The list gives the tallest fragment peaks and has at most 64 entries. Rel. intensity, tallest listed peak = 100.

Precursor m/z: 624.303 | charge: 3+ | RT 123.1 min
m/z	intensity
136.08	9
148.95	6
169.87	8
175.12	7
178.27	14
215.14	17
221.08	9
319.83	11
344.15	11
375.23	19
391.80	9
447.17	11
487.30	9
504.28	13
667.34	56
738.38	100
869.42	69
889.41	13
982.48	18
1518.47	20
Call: ELVDEVGM(+15.99)LMAYEVTR
Match confidence: fairly confident, 90%
Modified residues: oxidation on M8
Elemental formula: C80H131N19O28S2
Cleavages seen: 7 of 15
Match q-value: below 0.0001
Protein: Uracil phosphoribosyltransferase (upp, P67395)
Taxon: Staphylococcus aureus
Precursor neutral mass: 1869.887 Da
Residues whose order the peaks leave open: E1-M8, V14-T15
Interpreted peaks:
136.08	9	Imm-Y
148.95	6	?
169.87	8	?
175.12	7	y1
178.27	14	?
215.14	17	a2
221.08	9	?
319.83	11	?
344.15	11	int. VDE
375.23	19	y3
391.80	9	?
447.17	11	?
487.30	9	?
504.28	13	y4
667.34	56	y5
738.38	100	y6
869.42	69	y7
889.41	13	b8
982.48	18	?
1518.47	20	?

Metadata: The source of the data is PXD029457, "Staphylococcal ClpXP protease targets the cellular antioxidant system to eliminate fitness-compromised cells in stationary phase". Origin (species): Staphylococcus aureus. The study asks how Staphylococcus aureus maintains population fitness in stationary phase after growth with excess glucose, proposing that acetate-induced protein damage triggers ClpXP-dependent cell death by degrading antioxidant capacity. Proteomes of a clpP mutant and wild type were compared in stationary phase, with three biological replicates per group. Digested with trypsin. The peptides were measured on Orbitrap Fusion Lumos.